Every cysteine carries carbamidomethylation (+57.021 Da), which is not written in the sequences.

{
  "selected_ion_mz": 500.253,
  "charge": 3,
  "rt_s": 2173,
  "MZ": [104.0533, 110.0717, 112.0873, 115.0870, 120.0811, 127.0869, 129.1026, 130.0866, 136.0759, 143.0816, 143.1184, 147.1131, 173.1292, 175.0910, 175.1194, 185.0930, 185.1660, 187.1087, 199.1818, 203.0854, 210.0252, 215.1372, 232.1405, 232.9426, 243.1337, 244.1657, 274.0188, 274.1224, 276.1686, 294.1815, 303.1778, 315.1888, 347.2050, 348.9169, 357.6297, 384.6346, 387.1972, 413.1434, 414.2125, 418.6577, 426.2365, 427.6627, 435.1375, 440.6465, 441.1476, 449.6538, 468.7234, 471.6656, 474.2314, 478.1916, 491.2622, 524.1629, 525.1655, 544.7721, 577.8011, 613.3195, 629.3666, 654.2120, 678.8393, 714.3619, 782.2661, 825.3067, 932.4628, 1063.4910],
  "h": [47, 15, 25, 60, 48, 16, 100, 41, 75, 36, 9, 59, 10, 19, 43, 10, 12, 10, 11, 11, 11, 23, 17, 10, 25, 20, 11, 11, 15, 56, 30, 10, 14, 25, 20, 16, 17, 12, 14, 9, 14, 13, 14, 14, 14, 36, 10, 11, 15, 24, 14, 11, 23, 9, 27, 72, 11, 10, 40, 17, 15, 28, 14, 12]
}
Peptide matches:
* AAMAAERNQYVFK [0.99]
Mods: none
Explained intensity: 49%
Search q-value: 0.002
Measured neutral mass: 1497.737 Da
Fragment ions:
y1: 147.1131
y2: 294.1815
y9++: 577.8011
y10++: 613.3195
y11++: 678.8393
y12++: 714.3619
b2: 143.0816
b3: 274.1224
y1-H2O: 129.1026
y1-NH3: 130.0866
y2-H2O: 276.1686
a2: 115.0870
imm(M): 104.0533
imm(R-NH3): 112.0873
imm(F): 120.0811
imm(Y): 136.0759

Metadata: The digest was prepared with trypsin. The mass spectrometer used was Q Exactive HF-X, with HCD as the fragmentation method.